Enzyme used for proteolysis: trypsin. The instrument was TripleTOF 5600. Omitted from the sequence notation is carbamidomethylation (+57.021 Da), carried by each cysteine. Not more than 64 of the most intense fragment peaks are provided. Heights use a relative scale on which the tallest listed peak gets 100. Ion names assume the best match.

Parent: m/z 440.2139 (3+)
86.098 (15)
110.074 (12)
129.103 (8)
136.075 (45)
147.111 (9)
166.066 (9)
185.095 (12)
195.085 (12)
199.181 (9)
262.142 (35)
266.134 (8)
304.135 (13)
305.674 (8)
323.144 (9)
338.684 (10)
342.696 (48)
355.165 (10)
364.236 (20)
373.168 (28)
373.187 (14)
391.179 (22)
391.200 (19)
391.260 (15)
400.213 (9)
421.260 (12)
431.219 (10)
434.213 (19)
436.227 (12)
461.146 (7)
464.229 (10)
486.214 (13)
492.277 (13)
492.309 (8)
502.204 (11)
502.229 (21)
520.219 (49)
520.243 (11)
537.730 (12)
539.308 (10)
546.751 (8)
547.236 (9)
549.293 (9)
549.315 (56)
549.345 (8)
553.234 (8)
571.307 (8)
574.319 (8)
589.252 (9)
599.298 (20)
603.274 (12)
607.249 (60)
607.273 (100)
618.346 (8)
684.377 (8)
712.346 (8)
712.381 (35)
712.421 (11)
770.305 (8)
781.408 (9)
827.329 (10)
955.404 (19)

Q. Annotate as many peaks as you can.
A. y1 147.11, y2 262.14, y3 391.18, y4 520.22, y5 607.25, y5(2+) 304.14, y6 770.31, y7 827.33, y9 955.40, y11(2+) 603.27, b3 364.24, b4 421.26, b6 549.32, b7 712.38, b8(2+) 400.21, y1-H2O 129.10, y3-H2O 373.17, y5-H2O 589.25, y10-H2O(2+) 537.73, b8-H2O 781.41, b8-H2O(2+) 391.20, b10-H2O(2+) 520.24, a2 199.18, parent-H2O(3+) 434.21, immonium L/I 86.10, immonium H 110.07, immonium Y 136.08

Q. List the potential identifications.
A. IIHGAGYSEEDK [99%]

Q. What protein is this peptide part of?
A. Guanine nucleotide-binding protein subunit alpha-11 (GNA11, P29992), residues 61 to 72.

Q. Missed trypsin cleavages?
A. No, none.

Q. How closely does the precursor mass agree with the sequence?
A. The calculated value is m/z 440.2140, and the resulting error is -0.2 ppm.

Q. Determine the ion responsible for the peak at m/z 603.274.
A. The m/z 603.274 peak is y11(2+), meaning the last 11 residues (IHGAGYSEEDK), charge 2+.